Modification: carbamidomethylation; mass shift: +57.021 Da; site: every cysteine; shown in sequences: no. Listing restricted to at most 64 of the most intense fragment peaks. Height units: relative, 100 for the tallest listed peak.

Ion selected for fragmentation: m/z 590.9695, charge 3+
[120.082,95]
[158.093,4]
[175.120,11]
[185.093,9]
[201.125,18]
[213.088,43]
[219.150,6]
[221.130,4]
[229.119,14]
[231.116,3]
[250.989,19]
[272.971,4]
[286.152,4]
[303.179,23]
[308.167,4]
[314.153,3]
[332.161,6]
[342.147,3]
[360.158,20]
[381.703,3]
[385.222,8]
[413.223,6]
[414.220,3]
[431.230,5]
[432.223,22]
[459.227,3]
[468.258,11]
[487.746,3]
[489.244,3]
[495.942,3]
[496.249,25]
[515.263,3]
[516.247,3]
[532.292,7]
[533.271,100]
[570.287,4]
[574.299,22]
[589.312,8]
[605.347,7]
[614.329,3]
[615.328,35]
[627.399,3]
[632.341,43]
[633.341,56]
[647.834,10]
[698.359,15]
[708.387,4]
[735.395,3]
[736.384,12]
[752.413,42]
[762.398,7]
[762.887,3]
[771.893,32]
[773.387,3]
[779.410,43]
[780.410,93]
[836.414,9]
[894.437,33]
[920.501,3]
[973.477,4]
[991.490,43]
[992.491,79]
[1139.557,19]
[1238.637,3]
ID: RVEFTFPDFVTEGAR
Certainty: very strong, 99%
Modified residues: none
From protein: Aurora kinase A (AURKA, O14965)
Taxon: Homo sapiens
Order not fixed by the main ion series: R1-E3, G13-A14
Ion assignments:
533.271 y5
120.082 immonium F
780.410 b6
992.491 b8
633.341 b5
991.490 y9
779.410 y7
632.341 y6
213.088 internal PD
752.413 a6
615.328 b5-H2O
894.437 y8
496.249 y9++
303.179 y3
432.223 y4
360.158 internal FPD
1139.557 b9
201.125 internal VT
229.119 internal VE
175.120 y1
185.093 internal PD-CO
385.222 b3
605.347 a5
532.292 b4
762.398 b6-H2O
973.477 y9-H2O
286.152 y3-NH3
158.093 y1-NH3
308.167 b5-H2O++
570.287 b9++
516.247 y5-NH3
459.227 internal PDFV
381.703 b6-H2O++
487.746 b8-H2O++
515.263 b4-NH3
1238.637 b10
614.329 y6-H2O

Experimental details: The sample analysed here came from Homo sapiens. Fragment ions were generated by HCD.